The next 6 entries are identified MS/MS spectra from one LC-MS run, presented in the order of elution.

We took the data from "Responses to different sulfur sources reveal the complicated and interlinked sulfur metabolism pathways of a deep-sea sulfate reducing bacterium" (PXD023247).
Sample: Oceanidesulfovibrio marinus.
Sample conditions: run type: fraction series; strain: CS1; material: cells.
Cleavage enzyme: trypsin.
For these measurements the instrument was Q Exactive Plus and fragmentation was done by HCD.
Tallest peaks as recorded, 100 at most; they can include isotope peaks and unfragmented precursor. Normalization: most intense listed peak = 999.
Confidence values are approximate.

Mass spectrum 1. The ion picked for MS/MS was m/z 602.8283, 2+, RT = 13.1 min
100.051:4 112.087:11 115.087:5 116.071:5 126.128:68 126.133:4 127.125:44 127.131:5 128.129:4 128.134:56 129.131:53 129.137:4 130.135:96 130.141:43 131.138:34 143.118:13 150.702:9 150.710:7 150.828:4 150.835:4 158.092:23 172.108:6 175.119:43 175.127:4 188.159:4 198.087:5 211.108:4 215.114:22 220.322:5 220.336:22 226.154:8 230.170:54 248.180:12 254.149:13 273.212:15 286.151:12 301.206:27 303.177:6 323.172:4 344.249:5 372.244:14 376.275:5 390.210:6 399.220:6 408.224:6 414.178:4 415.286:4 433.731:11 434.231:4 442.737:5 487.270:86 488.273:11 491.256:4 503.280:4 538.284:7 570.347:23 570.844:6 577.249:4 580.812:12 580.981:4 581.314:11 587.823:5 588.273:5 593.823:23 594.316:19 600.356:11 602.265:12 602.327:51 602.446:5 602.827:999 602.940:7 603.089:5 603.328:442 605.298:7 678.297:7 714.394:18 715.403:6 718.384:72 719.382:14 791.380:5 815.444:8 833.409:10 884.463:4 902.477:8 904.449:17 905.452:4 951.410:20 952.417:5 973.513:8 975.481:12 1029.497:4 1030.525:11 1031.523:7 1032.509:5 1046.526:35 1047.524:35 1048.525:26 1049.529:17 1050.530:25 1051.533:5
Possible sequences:
- [+229.1629]-AADLNTSAGR, almost certain, 99%
Peak assignments: 112.087 is imm R-NH3, 126.128 is reporter ion, 126.133 is reporter ion, 127.125 is reporter ion, 127.131 is reporter ion, 128.129 is reporter ion, 128.134 is reporter ion, 129.131 is reporter ion, 129.137 is reporter ion, 130.135 is reporter ion, 130.141 is reporter ion, 131.138 is reporter ion, 158.092 is y1-NH3, 175.119 is y1, 215.114 is y2-NH3, 230.170 is cleaved tag, 273.212 is a1, 286.151 is y3-NH3, 301.206 is b1, 303.177 is y3, 344.249 is a2, 372.244 is b2, 390.210 is y4, 487.270 is b3, 488.273 is b3 iso1, 491.256 is y5, 588.273 is y6-NH3, 593.823 is parent-H2O^2+, 594.316 is parent-NH3^2+, 600.356 is b4, 602.827 is parent^2+, 603.328 is parent^2+ iso1, 605.298 is y6, 714.394 is b5, 715.403 is b5 iso1, 718.384 is y7, 719.382 is y7 iso1, 815.444 is b6, 833.409 is y8, 884.463 is b7-H2O, 902.477 is b7, 904.449 is y9, 905.452 is y9 iso1, 973.513 is b8

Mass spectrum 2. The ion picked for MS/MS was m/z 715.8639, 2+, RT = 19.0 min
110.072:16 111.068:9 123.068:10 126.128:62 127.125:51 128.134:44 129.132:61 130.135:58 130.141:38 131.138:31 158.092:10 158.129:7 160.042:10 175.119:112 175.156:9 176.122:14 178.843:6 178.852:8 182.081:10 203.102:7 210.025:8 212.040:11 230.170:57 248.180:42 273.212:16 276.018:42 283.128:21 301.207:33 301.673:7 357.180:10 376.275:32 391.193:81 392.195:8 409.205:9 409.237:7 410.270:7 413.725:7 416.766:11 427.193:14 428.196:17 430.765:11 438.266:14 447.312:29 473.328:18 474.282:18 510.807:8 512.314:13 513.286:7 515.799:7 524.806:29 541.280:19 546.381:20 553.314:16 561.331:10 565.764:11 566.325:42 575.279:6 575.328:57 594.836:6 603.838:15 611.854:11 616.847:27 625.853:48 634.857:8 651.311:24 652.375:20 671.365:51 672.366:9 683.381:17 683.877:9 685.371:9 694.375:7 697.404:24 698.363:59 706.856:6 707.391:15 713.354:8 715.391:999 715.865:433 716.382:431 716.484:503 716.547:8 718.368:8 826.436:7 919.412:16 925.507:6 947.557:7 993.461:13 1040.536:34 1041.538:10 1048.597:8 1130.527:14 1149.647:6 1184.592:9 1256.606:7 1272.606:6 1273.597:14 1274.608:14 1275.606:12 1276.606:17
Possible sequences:
- [+229.1629]-AHGW[+31.9898]IVDSER, highly likely, 90%
Peak assignments: 110.072 is imm H, 126.128 is reporter ion, 127.125 is reporter ion, 128.134 is reporter ion, 129.132 is reporter ion, 130.135 is reporter ion, 130.141 is reporter ion, 131.138 is reporter ion, 158.092 is y1-NH3, 175.119 is y1, 176.122 is y1 iso1, 230.170 is cleaved tag, 273.212 is a1, 301.207 is b1, 391.193 is y3, 392.195 is y3 iso1, 410.270 is a2, 413.725 is b5^2+, 438.266 is b2, 565.764 is y9^2+, 706.856 is parent-H2O^2+, 713.354 is b4, 715.865 is parent^2+, 718.368 is y6, 826.436 is b5, 919.412 is y7-NH3, 925.507 is b6, 993.461 is y8, 1040.536 is b7, 1041.538 is b7 iso1, 1130.527 is y9, 1256.606 is b9

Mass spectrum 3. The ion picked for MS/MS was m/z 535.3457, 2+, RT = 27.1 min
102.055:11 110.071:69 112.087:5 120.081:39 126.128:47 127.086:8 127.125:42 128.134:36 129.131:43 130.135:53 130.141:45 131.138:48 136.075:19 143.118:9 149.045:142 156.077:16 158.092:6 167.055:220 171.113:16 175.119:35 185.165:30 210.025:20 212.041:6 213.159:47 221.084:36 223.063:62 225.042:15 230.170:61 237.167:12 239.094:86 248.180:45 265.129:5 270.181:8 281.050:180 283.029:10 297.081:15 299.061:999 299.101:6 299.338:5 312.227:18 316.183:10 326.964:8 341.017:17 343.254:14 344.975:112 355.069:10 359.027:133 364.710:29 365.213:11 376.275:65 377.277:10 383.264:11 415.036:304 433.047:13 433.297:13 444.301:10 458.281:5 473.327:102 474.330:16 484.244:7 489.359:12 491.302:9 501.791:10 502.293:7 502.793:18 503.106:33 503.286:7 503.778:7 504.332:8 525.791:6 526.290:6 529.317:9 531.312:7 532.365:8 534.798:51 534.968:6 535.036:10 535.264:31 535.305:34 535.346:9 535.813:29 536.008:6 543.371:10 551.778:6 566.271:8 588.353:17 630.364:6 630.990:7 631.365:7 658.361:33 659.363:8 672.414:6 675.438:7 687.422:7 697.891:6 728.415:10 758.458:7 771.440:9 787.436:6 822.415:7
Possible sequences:
- VIVAVDPK[+229.1629], highly likely, 85%
- something else, less likely, 15%
Peak assignments: 126.128 is reporter ion, 127.125 is reporter ion, 128.134 is reporter ion, 129.131 is reporter ion, 130.135 is reporter ion, 130.141 is reporter ion, 131.138 is reporter ion, 185.165 is a2, 213.159 is b2, 230.170 is cleaved tag, 312.227 is b3, 376.275 is y1, 377.277 is y1 iso1, 383.264 is b4, 473.327 is y2, 474.330 is y2 iso1, 535.346 is parent^2+, 588.353 is y3, 687.422 is y4, 758.458 is y5

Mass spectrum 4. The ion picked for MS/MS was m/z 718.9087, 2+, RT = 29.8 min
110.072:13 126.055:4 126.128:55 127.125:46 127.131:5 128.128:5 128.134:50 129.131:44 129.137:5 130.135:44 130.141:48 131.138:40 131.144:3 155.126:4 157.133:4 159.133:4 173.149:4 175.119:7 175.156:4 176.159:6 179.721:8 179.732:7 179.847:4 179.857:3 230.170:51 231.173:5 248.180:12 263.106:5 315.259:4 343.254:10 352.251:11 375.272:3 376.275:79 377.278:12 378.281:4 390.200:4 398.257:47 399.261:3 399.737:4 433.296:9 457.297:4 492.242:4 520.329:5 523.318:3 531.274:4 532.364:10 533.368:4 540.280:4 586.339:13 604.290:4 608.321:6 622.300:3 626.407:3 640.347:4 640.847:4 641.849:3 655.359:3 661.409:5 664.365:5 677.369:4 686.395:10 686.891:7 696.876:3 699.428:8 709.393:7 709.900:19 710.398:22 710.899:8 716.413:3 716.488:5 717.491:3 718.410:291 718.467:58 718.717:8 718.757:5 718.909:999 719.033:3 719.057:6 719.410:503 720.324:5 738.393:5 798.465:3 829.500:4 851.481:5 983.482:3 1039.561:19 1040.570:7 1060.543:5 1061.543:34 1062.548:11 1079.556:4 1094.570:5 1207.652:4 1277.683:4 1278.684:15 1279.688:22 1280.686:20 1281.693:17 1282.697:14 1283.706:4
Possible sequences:
- [+229.1629]-LNELPQDK[+229.1629] and a sodium ion in place of a proton (+21.982 Da), position not fixed by the fragments, highly likely, 90%
Peak assignments: 126.128 is reporter ion, 127.125 is reporter ion, 127.131 is reporter ion, 128.128 is reporter ion, 128.134 is reporter ion, 129.131 is reporter ion, 129.137 is reporter ion, 130.135 is reporter ion, 130.141 is reporter ion, 131.138 is reporter ion, 131.144 is reporter ion, 230.170 is cleaved tag, 231.173 is cleaved tag iso1, 315.259 is a1, 343.254 is b1, 376.275 is y1, 377.278 is y1 iso1, 378.281 is y1 iso2, 457.297 is b2, 608.321 is b3, 709.900 is parent-H2O^2+, 710.398 is parent-NH3^2+, 710.899 is parent-NH3^2+ iso1, 716.413 is y4, 718.909 is parent^2+, 719.410 is parent^2+ iso1, 829.500 is y5, 1061.543 is b7, 1062.548 is b7 iso1, 1094.570 is y7

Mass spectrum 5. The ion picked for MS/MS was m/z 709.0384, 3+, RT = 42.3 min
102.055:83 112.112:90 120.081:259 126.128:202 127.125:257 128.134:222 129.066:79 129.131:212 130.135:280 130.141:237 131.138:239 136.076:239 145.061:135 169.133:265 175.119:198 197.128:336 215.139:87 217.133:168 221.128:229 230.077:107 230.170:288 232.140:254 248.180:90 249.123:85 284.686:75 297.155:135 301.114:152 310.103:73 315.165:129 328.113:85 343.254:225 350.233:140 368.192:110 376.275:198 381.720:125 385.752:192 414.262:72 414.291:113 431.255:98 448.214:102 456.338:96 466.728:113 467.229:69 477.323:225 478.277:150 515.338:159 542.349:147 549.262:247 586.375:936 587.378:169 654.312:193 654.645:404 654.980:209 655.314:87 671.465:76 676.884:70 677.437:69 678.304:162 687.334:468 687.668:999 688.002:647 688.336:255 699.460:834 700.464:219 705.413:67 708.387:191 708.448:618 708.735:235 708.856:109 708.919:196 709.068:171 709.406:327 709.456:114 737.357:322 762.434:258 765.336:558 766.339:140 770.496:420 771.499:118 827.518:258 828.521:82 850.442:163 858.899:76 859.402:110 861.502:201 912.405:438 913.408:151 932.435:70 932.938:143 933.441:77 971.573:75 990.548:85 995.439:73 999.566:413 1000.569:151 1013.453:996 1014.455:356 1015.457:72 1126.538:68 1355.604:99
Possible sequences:
- [+229.1629]-IATAIAGN[+0.9840]GITFSETSEGR, almost certain, 99%
Peak assignments: 102.055 is imm E, 120.081 is imm F, 126.128 is reporter ion, 127.125 is reporter ion, 128.134 is reporter ion, 129.066 is int. AG, 129.131 is reporter ion, 130.135 is reporter ion, 130.141 is reporter ion, 131.138 is reporter ion, 175.119 is y1, 197.128 is int. IT-H2O, 215.139 is int. IT, 221.128 is int. TF-CO, 230.077 is int. GN[+0.9840]G, 230.170 is cleaved tag, 232.140 is y2, 249.123 is int. TF, 301.114 is int. AGN[+0.9840]G, 343.254 is b1, 414.291 is b2, 448.214 is y4, 515.338 is b3, 549.262 is y5, 586.375 is b4, 587.378 is b4 iso1, 671.465 is a5, 678.304 is y6, 699.460 is b5, 700.464 is b5 iso1, 765.336 is y7, 766.339 is y7 iso1, 770.496 is b6, 771.499 is b6 iso1, 827.518 is b7, 828.521 is b7 iso1, 912.405 is y8, 913.408 is y8 iso1, 971.573 is a9, 995.439 is y9-H2O, 999.566 is b9, 1000.569 is b9 iso1, 1013.453 is y9, 1014.455 is y9 iso1, 1015.457 is y9 iso2, 1126.538 is y10, 1355.604 is y13

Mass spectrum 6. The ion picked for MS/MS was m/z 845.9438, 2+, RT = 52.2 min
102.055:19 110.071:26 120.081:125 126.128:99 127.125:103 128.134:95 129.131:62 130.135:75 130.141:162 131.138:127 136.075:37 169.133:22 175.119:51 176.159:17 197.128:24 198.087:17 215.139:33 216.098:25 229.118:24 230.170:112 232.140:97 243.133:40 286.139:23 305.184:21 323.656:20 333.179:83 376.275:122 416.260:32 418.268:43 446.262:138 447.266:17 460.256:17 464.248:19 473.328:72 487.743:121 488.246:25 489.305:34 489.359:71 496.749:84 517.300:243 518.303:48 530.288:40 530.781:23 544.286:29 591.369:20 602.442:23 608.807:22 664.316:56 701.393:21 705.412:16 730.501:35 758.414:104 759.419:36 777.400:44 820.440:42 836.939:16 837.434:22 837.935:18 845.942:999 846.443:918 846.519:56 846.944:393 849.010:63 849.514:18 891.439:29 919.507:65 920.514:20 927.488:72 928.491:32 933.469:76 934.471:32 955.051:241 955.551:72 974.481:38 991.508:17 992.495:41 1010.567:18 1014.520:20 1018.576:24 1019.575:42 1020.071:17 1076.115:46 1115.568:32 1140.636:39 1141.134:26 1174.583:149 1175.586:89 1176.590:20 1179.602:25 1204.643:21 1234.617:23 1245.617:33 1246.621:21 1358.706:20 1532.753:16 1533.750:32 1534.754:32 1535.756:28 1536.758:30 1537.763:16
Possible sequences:
- [+229.1629]-CLAPFGDVANLEGR, almost certain, 99%
Peak assignments: 102.055 is imm E, 120.081 is imm F, 126.128 is reporter ion, 127.125 is reporter ion, 128.134 is reporter ion, 129.131 is reporter ion, 130.135 is reporter ion, 130.141 is reporter ion, 131.138 is reporter ion, 175.119 is y1, 230.170 is cleaved tag, 232.140 is y2, 286.139 is int. DVA, 305.184 is a1, 333.179 is b1, 418.268 is a2, 446.262 is b2, 447.266 is b2 iso1, 489.305 is a3, 517.300 is b3, 518.303 is b3 iso1, 758.414 is y7, 759.419 is y7 iso1, 836.939 is parent-H2O^2+, 837.434 is parent-NH3^2+, 837.935 is parent-NH3^2+ iso1, 845.942 is parent^2+, 846.443 is parent^2+ iso1, 846.944 is parent^2+ iso2, 933.469 is b7, 934.471 is b7 iso1, 1014.520 is b8-H2O, 1174.583 is y11, 1175.586 is y11 iso1, 1176.590 is y11 iso2, 1245.617 is y12, 1246.621 is y12 iso1, 1358.706 is y13